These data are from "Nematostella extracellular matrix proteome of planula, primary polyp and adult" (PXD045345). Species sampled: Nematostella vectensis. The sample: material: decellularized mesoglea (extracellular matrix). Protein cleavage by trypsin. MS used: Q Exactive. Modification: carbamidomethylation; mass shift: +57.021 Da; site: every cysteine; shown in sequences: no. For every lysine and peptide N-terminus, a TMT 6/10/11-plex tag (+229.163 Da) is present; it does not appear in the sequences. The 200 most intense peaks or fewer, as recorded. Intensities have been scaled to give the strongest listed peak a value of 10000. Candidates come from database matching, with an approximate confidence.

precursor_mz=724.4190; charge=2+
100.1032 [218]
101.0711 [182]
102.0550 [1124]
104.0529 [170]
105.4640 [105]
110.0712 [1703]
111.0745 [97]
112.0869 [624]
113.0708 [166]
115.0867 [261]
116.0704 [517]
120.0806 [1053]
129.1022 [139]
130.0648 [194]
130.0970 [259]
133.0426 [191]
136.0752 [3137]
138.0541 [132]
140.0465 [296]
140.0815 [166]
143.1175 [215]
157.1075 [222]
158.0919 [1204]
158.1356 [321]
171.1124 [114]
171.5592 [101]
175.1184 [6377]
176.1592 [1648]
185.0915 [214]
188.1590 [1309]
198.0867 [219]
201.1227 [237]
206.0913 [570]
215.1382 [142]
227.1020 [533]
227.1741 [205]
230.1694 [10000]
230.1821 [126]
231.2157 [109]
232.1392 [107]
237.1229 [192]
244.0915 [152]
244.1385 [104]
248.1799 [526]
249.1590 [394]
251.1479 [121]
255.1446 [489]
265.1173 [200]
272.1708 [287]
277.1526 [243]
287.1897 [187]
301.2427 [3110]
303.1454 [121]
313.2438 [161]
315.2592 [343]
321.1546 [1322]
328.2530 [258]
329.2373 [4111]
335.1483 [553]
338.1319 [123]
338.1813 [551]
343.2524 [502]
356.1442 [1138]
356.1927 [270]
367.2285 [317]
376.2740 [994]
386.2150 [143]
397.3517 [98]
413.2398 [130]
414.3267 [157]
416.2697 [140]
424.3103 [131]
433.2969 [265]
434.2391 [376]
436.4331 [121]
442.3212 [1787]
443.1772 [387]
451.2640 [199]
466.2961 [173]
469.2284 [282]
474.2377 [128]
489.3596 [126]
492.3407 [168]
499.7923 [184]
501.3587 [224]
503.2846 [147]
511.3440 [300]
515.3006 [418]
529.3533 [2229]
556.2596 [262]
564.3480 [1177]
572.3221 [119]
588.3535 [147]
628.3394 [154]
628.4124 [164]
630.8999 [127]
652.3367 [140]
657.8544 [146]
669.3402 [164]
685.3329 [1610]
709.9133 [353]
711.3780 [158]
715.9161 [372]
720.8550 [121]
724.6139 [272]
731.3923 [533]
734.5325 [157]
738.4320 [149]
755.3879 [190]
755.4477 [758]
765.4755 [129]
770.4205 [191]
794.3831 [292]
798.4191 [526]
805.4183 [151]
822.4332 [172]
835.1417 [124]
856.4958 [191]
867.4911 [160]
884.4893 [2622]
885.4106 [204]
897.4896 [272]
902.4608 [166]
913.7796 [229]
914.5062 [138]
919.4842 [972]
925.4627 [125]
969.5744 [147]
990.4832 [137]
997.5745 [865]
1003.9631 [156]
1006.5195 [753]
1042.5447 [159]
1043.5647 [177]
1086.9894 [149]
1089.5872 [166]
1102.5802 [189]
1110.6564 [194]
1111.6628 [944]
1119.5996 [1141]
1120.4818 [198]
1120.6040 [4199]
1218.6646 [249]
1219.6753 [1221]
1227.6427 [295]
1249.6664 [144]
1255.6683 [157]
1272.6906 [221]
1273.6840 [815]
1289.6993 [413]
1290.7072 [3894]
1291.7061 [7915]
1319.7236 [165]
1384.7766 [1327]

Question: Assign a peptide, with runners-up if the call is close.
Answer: VLSPEEILYR, 99%

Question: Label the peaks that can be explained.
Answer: 102.0550 (imm(E)), 112.0869 (imm(R-NH3)), 136.0752 (imm(Y)), 157.1075 (y1-H2O), 158.0919 (y1-NH3), 175.1184 (y1), 230.1694 (cleaved tag), 301.2427 (a1), 321.1546 (y2-NH3), 329.2373 (b1), 338.1319 (int PEE-H2O), 338.1813 (y2), 356.1442 (int PEE), 414.3267 (a2), 424.3103 (b2-H2O), 434.2391 (y3-NH3), 442.3212 (b2), 443.1772 (int SPEE), 451.2640 (y3), 469.2284 (int PEEI), 501.3587 (a3), 511.3440 (b3-H2O), 529.3533 (b3), 564.3480 (y4), 755.4477 (b5), 822.4332 (y6), 856.4958 (a6), 884.4893 (b6), 902.4608 (y7-NH3), 919.4842 (y7), 969.5744 (a7), 997.5745 (b7), 1006.5195 (y8), 1102.5802 (y9-NH3), 1110.6564 (b8), 1119.5996 (y9)